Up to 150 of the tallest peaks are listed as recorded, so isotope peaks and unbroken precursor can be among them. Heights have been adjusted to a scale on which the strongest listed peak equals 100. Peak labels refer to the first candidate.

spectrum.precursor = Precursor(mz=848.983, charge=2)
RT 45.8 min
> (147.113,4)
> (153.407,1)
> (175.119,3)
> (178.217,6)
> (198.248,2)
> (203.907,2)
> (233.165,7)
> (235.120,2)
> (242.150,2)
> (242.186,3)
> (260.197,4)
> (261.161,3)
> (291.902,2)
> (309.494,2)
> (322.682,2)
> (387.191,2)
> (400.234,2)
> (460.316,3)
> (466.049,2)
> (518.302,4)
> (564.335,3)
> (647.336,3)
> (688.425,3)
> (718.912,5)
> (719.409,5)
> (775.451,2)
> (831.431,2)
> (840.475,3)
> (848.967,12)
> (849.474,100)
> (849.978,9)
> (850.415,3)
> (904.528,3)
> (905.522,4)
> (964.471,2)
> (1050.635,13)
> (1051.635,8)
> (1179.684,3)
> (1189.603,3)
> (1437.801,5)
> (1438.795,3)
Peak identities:
mz,ion
147.113,y1
260.197,y2
460.316,y4
688.425,y6
1050.635,y9
1179.684,y10
718.912,y12²⁺
775.451,y13²⁺
261.161,b2
518.302,b4
647.336,b5
1437.801,b12
242.186,y2-H2O
233.165,a2
840.475,precursor-NH3²⁺
235.120,internal PH
387.191,internal KEE
719.409,y12²⁺ iso1
1051.635,y9 iso1
1438.795,b12 iso1
Potential peptides:
* FLKEEPHKLDSLLK, probability 99%
Explained intensity: 34%; Bonds covered: 8 of 13; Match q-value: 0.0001; Source protein: Sickle tail protein homolog (KIAA1217, Q5T5P2); Organism: Homo sapiens; Residues the ladder does not order: K3-E4, P6-K8, L9-D10, S11-L12

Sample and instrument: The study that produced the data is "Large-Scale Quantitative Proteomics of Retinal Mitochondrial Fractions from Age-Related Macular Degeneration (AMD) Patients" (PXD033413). The sample under study is from Homo sapiens. The sample: material: retinal pigment epithelium, organelle-enriched fraction; clinical group: early AMD (Minnesota Grading System stage 2). The digest was prepared with trypsin. Which instrument? Orbitrap Fusion Lumos.